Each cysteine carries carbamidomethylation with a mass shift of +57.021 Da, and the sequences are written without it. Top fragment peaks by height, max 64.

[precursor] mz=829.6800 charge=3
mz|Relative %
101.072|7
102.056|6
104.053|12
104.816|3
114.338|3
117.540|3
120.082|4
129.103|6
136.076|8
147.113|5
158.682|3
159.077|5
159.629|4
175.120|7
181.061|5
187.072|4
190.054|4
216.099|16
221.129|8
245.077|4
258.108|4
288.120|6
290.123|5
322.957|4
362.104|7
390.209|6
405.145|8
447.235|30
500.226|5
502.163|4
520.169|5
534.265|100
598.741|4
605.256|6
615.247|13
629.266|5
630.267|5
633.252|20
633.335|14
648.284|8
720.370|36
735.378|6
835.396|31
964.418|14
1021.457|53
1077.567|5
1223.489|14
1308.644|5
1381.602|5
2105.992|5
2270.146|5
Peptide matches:
1) GTMDDISQEEGSSQGEDSVSGSQR via the M+1 peak (confidence 75%)
2) GTMDDISQEEGSSQ(deam)GEDSVSGSQR (confidence 10%)
Ions assigned (top candidate): y1 (175.12); y3 (390.21); y4 (447.24); y5 (534.27); y6 (633.34); y7 (720.37); y8 (835.40); y9 (964.42); y10 (1021.46); b2 (159.08); b3 (290.12); b4 (405.15); b5 (520.17); b6 (633.25); b5-H2O (502.16); b6-H2O (615.25); internal-EG (187.07); internal-SQ (216.10); internal-ED (245.08); internal-QE (258.11); internal-MDD (362.10); imm(Q) (101.07); imm(E) (102.06); imm(M) (104.05)

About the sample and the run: The sample originates from Homo sapiens. Recorded for this sample: material: cell line. Enzyme: trypsin. Fragmentation type: HCD.